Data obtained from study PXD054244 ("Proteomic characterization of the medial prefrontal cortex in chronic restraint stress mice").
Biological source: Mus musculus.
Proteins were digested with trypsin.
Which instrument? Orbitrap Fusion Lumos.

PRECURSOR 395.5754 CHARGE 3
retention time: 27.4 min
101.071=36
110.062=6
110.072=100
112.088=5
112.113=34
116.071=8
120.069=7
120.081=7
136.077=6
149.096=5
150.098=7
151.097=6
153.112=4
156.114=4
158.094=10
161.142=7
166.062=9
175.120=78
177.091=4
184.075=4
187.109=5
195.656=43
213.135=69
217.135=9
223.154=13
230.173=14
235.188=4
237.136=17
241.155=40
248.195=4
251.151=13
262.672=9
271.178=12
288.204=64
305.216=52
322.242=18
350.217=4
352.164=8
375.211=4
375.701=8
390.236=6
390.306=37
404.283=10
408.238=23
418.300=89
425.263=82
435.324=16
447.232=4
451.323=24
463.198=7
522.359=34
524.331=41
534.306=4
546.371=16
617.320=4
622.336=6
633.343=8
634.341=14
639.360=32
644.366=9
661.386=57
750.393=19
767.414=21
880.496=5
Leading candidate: (+304.21)-IQDVHLR
Confidence: confident
PTMs: a TMTpro tag on the N-terminus | Elemental formula: C46[13C]7H90N14[15N]2O14 | Monoisotopic mass: 1183.6998 Da | Precursor error: +3.9 ppm | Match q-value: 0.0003 | Taxon: Mus musculus | Neutral mass: 1183.704 Da | Order not shown by the fragments: none
Assigned peaks: 175.120 -> y1+ | 288.204 -> y2+ | 425.263 -> y3+ | 213.135 -> y3++ | 524.331 -> y4+ | 262.672 -> y4++ | 639.360 -> y5+ | 767.414 -> y6+ | 418.300 -> b1+ | 661.386 -> b3+ | 158.094 -> y1-NH3+ | 271.178 -> y2-NH3+ | 408.238 -> y3-NH3+ | 622.336 -> y5-NH3+ | 750.393 -> y6-NH3+ | 375.211 -> y6-H2O++ | 375.701 -> y6-NH3++ | 644.366 -> b3-NH3+ | 880.496 -> b5-NH3+ | 390.306 -> a1+ | 223.154 -> HL-CO internal | 237.136 -> VH internal | 251.151 -> HL internal | 352.164 -> DVH internal | 101.071 -> imm Q | 110.072 -> imm H | 112.088 -> imm R-NH3 | 305.216 -> cleaved tag